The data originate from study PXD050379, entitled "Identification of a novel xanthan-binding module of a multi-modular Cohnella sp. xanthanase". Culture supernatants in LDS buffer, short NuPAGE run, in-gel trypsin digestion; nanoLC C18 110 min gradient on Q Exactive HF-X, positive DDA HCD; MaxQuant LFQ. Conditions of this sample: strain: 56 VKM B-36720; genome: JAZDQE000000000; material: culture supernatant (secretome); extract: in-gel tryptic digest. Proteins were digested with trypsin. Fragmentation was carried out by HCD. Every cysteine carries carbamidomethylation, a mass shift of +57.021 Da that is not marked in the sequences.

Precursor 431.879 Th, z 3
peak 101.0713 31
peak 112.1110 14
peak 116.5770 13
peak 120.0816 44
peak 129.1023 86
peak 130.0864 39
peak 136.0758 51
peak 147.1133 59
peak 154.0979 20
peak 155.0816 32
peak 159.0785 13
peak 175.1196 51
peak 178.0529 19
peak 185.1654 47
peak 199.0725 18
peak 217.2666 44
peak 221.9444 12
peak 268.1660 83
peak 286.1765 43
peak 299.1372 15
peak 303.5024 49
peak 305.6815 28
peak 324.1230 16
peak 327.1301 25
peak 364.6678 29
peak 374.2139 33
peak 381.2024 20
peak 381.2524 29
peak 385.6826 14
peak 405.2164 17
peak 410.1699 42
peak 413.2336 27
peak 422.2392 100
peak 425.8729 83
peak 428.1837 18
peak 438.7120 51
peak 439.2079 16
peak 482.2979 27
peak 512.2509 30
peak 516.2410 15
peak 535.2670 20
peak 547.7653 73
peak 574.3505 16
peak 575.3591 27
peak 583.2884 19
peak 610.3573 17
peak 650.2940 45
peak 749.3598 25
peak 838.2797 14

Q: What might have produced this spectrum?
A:
1. QAAFDRAETER (99%)

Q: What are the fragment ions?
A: 101.0713 [a1]; 120.0816 [immonium F]; 175.1196 [y1]; 381.2024 [y6 2+]; 405.2164 [y3]; 425.8729 [precursor-H2O 3+]; 438.7120 [y7 2+]; 512.2509 [y8 2+]; 516.2410 [y4-H2O]; 547.7653 [y9 2+]; 583.2884 [y10 2+]

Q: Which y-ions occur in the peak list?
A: y1, y3, y6, y7, y8, y9 and y10.